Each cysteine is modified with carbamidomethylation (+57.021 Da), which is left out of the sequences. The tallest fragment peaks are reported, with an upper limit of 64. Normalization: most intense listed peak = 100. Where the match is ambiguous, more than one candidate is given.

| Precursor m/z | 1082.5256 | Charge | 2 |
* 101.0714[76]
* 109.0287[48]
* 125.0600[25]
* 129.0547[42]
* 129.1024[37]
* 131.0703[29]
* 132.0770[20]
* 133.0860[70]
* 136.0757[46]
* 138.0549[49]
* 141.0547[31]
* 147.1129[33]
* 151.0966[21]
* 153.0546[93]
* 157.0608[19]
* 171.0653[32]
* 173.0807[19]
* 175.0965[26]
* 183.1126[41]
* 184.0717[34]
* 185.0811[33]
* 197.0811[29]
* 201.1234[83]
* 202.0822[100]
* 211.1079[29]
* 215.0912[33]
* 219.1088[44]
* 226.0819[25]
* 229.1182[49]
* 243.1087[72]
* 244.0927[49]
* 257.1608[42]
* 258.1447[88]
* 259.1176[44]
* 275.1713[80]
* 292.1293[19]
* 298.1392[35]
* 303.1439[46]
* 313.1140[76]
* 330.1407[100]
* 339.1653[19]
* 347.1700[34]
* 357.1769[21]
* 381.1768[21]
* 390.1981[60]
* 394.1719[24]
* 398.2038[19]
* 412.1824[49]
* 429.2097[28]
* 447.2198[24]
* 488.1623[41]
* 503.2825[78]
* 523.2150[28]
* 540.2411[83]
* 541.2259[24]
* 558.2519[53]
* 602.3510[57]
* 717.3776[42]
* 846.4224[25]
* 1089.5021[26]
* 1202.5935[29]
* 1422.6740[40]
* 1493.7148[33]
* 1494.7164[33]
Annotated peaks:
* 147.1129 = y1 +K
* 275.1713 = y2 +Q
* 390.1981 = y3 +D
* 503.2825 = y4 +L
* 602.3510 = y5 +V
* 717.3776 = y6 +D
* 846.4224 = y7 +E
* 1089.5021 = y9 +NE
* 1202.5935 = y10 +L
* 1422.6740 = y12 +GY
* 1493.7148 = y13 +A
* 229.1182 = b2 +EV
* 558.2519 = b5 +SNQ
* 129.1024 = y1-H2O
* 257.1608 = y2-H2O
* 258.1447 = y2-NH3
* 211.1079 = b2-H2O
* 298.1392 = b3-H2O
* 412.1824 = b4-H2O
* 540.2411 = b5-H2O
* 541.2259 = b5-NH3
* 201.1234 = a2
* 292.1293 = internal AGY
* 330.1407 = internal SNQ
* 339.1653 = internal LNE-H2O
* 357.1769 = internal LNE
* 429.2097 = internal VSNQ
* 488.1623 = internal NEED
* 101.0714 = immonium Q
* 136.0757 = immonium Y
* 1494.7164 = y13 isotope
ID: EVSNQIAGYLNEEDVLDQK
Assignment confidence: 99%
Could also be: none close
Modified residues: none | Theoretical neutral mass: 2163.0332 Da | Precursor error: +1.6 ppm | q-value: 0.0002 | Protein: Lactoperoxidase (Lpo, A0ABK0KX43) | Location: 248-266 | Measured neutral mass: 2163.037 Da | Stretches of unproven order: E1-V2, S3-Q5, G8-Y9, N11-E12

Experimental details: Material from Rattus norvegicus was analysed. Sample conditions: method: nanoLC-MS/MS, data-dependent acquisition, label-free. For digestion, trypsin was used.